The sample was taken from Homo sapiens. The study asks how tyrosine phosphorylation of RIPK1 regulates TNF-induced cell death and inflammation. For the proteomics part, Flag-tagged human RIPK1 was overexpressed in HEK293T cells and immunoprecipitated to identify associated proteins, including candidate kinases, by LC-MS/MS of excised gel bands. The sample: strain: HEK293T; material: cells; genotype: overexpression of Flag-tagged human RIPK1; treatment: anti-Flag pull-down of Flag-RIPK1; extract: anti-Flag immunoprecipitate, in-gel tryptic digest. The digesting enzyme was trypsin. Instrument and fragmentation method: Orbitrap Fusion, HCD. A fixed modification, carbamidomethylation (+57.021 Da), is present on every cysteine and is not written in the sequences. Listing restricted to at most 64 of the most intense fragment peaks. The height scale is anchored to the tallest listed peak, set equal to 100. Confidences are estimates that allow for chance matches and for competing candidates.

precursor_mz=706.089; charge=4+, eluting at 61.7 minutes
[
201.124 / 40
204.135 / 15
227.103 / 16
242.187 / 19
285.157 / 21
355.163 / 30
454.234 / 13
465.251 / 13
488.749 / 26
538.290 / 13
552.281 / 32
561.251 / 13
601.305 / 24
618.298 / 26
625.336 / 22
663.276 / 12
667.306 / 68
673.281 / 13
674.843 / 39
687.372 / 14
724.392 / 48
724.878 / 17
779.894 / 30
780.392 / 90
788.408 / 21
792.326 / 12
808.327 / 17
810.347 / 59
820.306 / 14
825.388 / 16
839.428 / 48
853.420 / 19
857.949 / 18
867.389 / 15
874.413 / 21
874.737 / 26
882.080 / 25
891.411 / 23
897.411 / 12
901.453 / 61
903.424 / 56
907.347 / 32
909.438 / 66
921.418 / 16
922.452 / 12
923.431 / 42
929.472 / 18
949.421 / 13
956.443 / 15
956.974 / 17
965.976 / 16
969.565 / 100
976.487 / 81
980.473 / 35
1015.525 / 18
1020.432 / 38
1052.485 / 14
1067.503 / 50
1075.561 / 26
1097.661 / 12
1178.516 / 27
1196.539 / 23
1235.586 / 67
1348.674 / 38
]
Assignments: 538.290 -> y4 | 625.336 -> y5 | 724.392 -> y6 | 839.428 -> y7 | 976.487 -> y8 | 488.749 -> y8++ | 1075.561 -> y9 | 1235.586 -> y10 | 618.298 -> y10++ | 1348.674 -> y11 | 674.843 -> y11++ | 788.408 -> y13++ | 901.453 -> y15++ | 601.305 -> y15+++ | 965.976 -> y16++ | 1015.525 -> y17++ | 825.388 -> y20+++ | 874.413 -> y21+++ | 903.424 -> y22+++ | 201.124 -> b2 | 792.326 -> b6 | 1020.432 -> b8 | 923.431 -> b15++ | 779.894 -> y13-NH3++ | 956.974 -> y16-H2O++ | 227.103 -> int(EP) | 355.163 -> int(PEQ) | 454.234 -> int(PEQV)
Sequence: ISM[+15.9949]FCHVEPEQVICVHDVSSIYR (confidence 99%)
Modified residues: oxidation on M3
Share of listed intensity explained: 48%
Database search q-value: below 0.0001
Source protein: CTP synthase 1 (CTPS1, P17812)
Position in protein: 230-252
Protein's organism: Homo sapiens
Measured neutral mass: 2820.327 Da
Residues whose order the peaks leave open: F4-H6, P9-E10, Q11-V12, S20-R23